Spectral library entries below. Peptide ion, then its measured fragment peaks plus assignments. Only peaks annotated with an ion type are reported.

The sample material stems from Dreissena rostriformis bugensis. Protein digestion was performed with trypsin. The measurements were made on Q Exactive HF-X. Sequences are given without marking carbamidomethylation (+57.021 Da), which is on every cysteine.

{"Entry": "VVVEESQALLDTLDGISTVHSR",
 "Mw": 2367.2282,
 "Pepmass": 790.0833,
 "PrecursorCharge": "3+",
 "msms": {"171.149": [1000, "a2"], "175.119": [134, "y1"], "199.144": [849, "b2"], "216.098": [117, "SQ internal"], "229.118": [280, "VE internal"], "262.150": [156, "y2"], "287.135": [132, "SQA internal"], "298.212": [185, "b3"], "312.155": [83, "LDT-H2O internal"], "330.166": [78, "LDT internal"], "358.160": [130, "VEE internal"], "399.210": [288, "y3"], "416.178": [73, "ESQA internal"], "498.278": [86, "y4"], "599.327": [133, "y5"], "686.357": [577, "y6"], "707.369": [71, "y13 2+"], "799.437": [153, "y7"], "842.430": [75, "b8"], "856.461": [692, "y8"], "971.491": [608, "y9"], "1084.577": [196, "y10"], "1185.616": [287, "y11"], "1300.648": [419, "y12"], "1413.734": [270, "y13"], "1526.827": [97, "y14"]}}
Match confidence: very strong

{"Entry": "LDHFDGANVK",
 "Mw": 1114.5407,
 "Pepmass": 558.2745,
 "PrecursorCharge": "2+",
 "msms": {"110.072": [880, "immonium H"], "120.081": [262, "immonium F"], "129.102": [1000, "y1-H2O"], "130.087": [411, "y1-NH3"], "147.113": [737, "y1"], "201.123": [148, "a2"], "246.182": [152, "y2"], "348.167": [189, "b3-H2O"], "366.177": [365, "b3"], "400.163": [102, "DHF internal"], "444.222": [647, "y8 2+"], "488.284": [253, "y5"], "501.734": [180, "y9 2+"], "603.311": [362, "y6"], "750.377": [649, "y7"], "870.370": [270, "b8"]}}
Match confidence: very strong

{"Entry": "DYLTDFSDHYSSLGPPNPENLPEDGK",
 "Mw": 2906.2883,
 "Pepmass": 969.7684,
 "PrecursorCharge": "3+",
 "msms": {"120.080": [84, "immonium F"], "127.086": [120, "GP-CO internal"], "129.102": [121, "y1-H2O"], "136.075": [146, "immonium Y"], "147.112": [100, "y1"], "155.080": [137, "GP internal"], "200.138": [126, "NL-CO internal"], "204.135": [228, "y2"], "212.102": [76, "PN internal"], "227.101": [107, "PE internal"], "228.133": [90, "NL internal"], "251.102": [556, "a2"], "279.098": [432, "b2"], "309.152": [138, "PPN internal"], "319.160": [193, "y3"], "341.142": [104, "NPE internal"], "342.127": [87, "PED internal"], "366.176": [68, "GPPN internal"], "392.180": [112, "b3"], "454.226": [129, "PENL internal"], "499.741": [123, "y9 2+"], "527.246": [148, "y5-H2O"], "545.256": [1000, "y5"], "605.287": [67, "y11 2+"], "653.817": [799, "y12 2+"], "658.331": [135, "y6"], "665.322": [68, "PNPENL internal"], "772.371": [122, "y7"], "998.479": [636, "y9"], "1094.434": [105, "b9"], "1209.573": [362, "y11"], "1230.556": [64, "b22 2+"], "1257.495": [97, "b10"], "1306.629": [150, "y12"], "1344.523": [104, "b11"], "1363.632": [86, "y13"], "1431.554": [70, "b12"], "1526.643": [83, "b13-H2O"], "1601.675": [225, "b14"]}}
Match confidence: very strong

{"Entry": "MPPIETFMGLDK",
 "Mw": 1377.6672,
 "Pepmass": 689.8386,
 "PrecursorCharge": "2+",
 "msms": {"104.053": [757, "immonium M"], "120.081": [502, "immonium F"], "129.102": [328, "y1-H2O"], "130.086": [186, "y1-NH3"], "147.113": [304, "y1"], "183.149": [404, "PI-CO internal"], "201.105": [444, "a2"], "211.144": [182, "PI internal"], "229.099": [148, "b2"], "244.130": [75, "y2-H2O"], "262.142": [272, "y2"], "326.152": [250, "b3"], "340.186": [207, "PIE internal"], "432.243": [250, "y4"], "437.236": [72, "PPIE internal"], "563.288": [212, "y5"], "624.321": [872, "y11 2+"], "710.356": [180, "y6"], "811.400": [279, "y7"], "940.455": [387, "y8"], "1053.523": [162, "y9"], "1150.582": [1000, "y10"], "1247.629": [115, "y11"]}}
Match confidence: very strong

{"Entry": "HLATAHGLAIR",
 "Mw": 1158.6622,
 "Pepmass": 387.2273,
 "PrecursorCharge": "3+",
 "msms": {"110.071": [1000, "immonium H"], "112.087": [38, "immonium R-NH3"], "143.118": [69, "GL-CO internal"], "157.133": [57, "LA-CO internal"], "158.092": [61, "y1-NH3"], "171.112": [39, "GL internal"], "175.119": [351, "y1"], "185.128": [45, "LA internal"], "195.087": [38, "HG internal"], "223.155": [148, "a2"], "242.150": [64, "GLA internal"], "251.150": [144, "b2"], "271.176": [35, "y2-NH3"], "288.202": [75, "y2"], "316.168": [49, "b6 2+"], "322.186": [69, "b3"], "333.706": [146, "y6 2+"], "344.679": [46, "b7 2+"], "359.239": [92, "y3"], "369.225": [74, "y7 2+"], "405.227": [58, "b4-H2O"], "419.745": [27, "y8 2+"], "455.267": [32, "y9 2+"], "466.276": [29, "a5"], "472.325": [61, "y4"], "476.266": [69, "b5-H2O"], "494.270": [102, "b5"], "529.345": [389, "y5"], "666.402": [97, "y6"], "737.438": [44, "y7"]}}
Match confidence: very strong